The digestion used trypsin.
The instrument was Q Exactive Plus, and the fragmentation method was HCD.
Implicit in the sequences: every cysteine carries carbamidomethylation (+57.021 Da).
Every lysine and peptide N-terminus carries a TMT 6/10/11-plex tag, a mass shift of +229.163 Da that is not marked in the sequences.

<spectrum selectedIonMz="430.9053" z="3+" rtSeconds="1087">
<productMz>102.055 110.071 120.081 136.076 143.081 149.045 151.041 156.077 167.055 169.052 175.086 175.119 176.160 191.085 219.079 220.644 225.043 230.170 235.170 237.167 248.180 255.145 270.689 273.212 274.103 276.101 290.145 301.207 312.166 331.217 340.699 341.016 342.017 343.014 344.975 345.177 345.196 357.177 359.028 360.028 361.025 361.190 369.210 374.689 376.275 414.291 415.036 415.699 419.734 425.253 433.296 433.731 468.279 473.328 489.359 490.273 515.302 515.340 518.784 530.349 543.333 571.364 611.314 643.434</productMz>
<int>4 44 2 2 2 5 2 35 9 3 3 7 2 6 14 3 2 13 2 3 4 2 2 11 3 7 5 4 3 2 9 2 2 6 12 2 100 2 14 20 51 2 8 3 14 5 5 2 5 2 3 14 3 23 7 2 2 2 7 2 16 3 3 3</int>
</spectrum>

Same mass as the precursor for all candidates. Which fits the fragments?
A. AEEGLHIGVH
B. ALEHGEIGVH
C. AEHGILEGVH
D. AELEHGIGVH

B
Counting the matched b and y ions gives 8 for A, 14 for B, 7 for C and 10 for D.

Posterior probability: 0.99
Peak identities: immonium E at 102.055, immonium H at 110.071, y1 at 156.077, tag ion at 230.170, y2 at 255.145, a1 at 273.212, b1 at 301.207, y3 at 312.166, b4^2+ at 340.699, int(GEIG) at 357.177, b5^2+ at 369.210, y7^2+ at 374.689, b2 at 414.291, y4 at 425.253, b6^2+ at 433.731, b7^2+ at 490.273, a3 at 515.340, b8^2+ at 518.784, b3 at 543.333, y6 at 611.314